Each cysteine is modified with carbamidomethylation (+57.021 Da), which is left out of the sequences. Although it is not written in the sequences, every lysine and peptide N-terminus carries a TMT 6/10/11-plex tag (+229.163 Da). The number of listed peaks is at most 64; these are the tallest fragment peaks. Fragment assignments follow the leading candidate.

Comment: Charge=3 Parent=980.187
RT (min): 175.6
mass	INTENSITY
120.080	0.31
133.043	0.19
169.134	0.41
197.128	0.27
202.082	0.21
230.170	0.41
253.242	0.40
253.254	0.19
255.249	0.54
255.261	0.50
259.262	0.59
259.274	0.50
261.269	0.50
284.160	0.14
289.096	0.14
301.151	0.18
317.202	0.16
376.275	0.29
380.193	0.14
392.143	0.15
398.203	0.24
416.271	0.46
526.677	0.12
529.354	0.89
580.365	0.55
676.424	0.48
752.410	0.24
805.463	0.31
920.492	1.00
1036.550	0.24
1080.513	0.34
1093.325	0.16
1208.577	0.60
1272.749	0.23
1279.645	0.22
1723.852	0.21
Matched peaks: 120.080 [imm F], 133.043 [imm C(cam)], 169.134 [int. VP-CO], 197.128 [int. VP], 202.082 [int. SN], 230.170 [intact tag], 284.160 [int. PVS], 289.096 [int. CQ], 301.151 [int. VSN], 317.202 [b1], 376.275 [y1], 392.143 [int. FED], 398.203 [int. PVSN], 416.271 [b2], 529.354 [b3], 580.365 [y3], 676.424 [b4], 752.410 [y5], 805.463 [b5], 920.492 [b6], 1036.550 [y8], 1080.513 [b7], 1208.577 [b8]
Leading candidate: SVIFEDCQVPVSNVVGNLGDGFK
Confidence: 99%
Lower-ranked matches: -
Mods: only the fixed ones | Monoisotopic mass: 2937.5312 Da | Matched intensity: 66% | Measured neutral mass: 2937.539 Da | Stretches of unproven order: V9-V15, G16-L18, G19-D20, G21-F22

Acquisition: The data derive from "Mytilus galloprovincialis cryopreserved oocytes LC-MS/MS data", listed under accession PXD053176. Taxon: Mytilus galloprovincialis. Recorded for this sample: material: oocytes; multiplexed conditions: seawater control, DMSO 1.5 M, ethylene glycol 1.5 M, each cryoprotectant with flash freezing or monitored slow freezing; fraction: 6. Digestion of the proteins employed trypsin. Spectra from LTQ Orbitrap Elite.